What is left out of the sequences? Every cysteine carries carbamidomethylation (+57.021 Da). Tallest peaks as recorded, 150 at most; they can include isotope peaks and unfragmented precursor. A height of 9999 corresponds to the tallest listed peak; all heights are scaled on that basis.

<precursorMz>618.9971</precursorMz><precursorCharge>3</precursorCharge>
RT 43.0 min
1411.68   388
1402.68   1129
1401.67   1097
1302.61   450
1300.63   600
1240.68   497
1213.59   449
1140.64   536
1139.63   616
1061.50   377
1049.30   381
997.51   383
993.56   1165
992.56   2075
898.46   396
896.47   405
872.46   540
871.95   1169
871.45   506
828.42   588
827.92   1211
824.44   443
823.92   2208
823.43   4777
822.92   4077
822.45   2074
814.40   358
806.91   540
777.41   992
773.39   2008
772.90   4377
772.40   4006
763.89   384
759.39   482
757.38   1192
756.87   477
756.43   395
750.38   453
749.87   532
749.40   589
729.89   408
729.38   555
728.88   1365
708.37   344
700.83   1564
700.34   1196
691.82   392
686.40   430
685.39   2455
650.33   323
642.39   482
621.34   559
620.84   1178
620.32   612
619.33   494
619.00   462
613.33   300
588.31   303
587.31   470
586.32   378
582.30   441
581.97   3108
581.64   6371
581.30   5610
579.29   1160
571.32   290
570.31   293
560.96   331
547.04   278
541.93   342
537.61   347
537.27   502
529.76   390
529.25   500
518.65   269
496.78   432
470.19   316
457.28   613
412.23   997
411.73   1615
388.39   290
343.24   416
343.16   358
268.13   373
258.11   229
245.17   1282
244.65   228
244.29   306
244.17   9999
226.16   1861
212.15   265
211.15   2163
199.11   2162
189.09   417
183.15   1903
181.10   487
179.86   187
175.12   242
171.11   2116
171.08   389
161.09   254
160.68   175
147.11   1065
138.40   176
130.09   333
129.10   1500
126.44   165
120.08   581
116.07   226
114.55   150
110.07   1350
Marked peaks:
147.11: y1
244.17: y2
343.24: y3
457.28: y4
586.32: y5
685.39: y6
822.45: y7
411.73: y7(2+)
992.56: y9
496.78: y9(2+)
1139.63: y10
1240.68: y11
620.84: y11(2+)
728.88: y13(2+)
772.40: y14(2+)
822.92: y15(2+)
871.45: y16(2+)
581.30: y16(3+)
211.15: b2
756.87: b14(2+)
129.10: y1-H2O
130.09: y1-NH3
226.16: y2-H2O
763.89: y14-NH3(2+)
814.40: y15-NH3(2+)
183.15: a2
619.00: precursor(3+)
161.09: int TS-CO
171.08: int TS-H2O
171.11: int GL
181.10: int PT-H2O
189.09: int TS
199.11: int PT
343.16: int VEN
110.07: imm H
120.08: imm F
212.15: b2+i
245.17: y2+i
412.23: y7(2+)+i
581.64: y16(3+)+i
581.97: y16(3+)+2i
582.30: y16(3+)+3i
619.33: precursor(3+)+i
621.34: y11(2+)+i
686.40: y6+i
729.38: y13(2+)+i
772.90: y14(2+)+i
823.43: y15(2+)+i
993.56: y9+i
1140.64: y10+i
Potential peptides:
#1 LPTSSETFGLHVENVPK, probability 0.99
Matched intensity: 71% | Bond coverage: 14 of 16 | From protein: PHD finger protein 20-like protein 1 (PHF20L1, A8MW92) | Protein positions: 233-249 | Organism: Homo sapiens | Order not shown by the fragments: S5-E6, G9-L10

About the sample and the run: Species of origin: Homo sapiens. The technique used to fragment the peptides was HCD.